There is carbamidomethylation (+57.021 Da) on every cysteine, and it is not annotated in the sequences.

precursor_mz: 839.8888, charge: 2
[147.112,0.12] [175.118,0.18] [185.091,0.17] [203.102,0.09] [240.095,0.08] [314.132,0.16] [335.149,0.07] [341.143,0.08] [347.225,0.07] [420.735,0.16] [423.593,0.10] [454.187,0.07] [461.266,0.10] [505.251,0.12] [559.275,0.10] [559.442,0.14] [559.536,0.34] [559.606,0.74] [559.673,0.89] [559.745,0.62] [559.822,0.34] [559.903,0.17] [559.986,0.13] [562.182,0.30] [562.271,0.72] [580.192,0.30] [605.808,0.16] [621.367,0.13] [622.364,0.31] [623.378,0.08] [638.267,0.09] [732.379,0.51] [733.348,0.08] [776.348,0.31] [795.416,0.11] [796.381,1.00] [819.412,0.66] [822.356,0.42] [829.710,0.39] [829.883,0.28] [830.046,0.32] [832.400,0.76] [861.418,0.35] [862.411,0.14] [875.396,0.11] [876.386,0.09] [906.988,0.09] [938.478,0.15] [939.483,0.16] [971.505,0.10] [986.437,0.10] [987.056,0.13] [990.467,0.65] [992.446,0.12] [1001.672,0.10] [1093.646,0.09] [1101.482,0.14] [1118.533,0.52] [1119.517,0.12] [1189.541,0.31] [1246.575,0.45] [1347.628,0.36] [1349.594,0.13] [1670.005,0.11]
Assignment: TTETGAQQ(+0.98)EGIGGLCR
ID confidence: high
Not ruled out: none
Formula: C66H111N21O28S
Mass error: +0.1 ppm
Intensity explained: 29%
Source protein: Linker for activation of T-cells family member 2 (LAT2, Q9GZY6)
Location: 146-161
Protein's organism: Homo sapiens
Observed mass: 1677.763 Da
Residues the ladder does not order: G10-I11, G13-L14
What each peak is: 175.118 [y1], 185.091 [b2-H2O], 203.102 [b2], 314.132 [b3-H2O], 335.149 [y2], 505.251 [y4], 562.271 [y5], 732.379 [y7], 861.418 [y8], 990.467 [y9], 1101.482 [y10-NH3], 1118.533 [y10], 1189.541 [y11], 1246.575 [y12], 1347.628 [y13]

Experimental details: The material is from Homo sapiens. Proteolysis: trypsin. Which fragmentation method? HCD.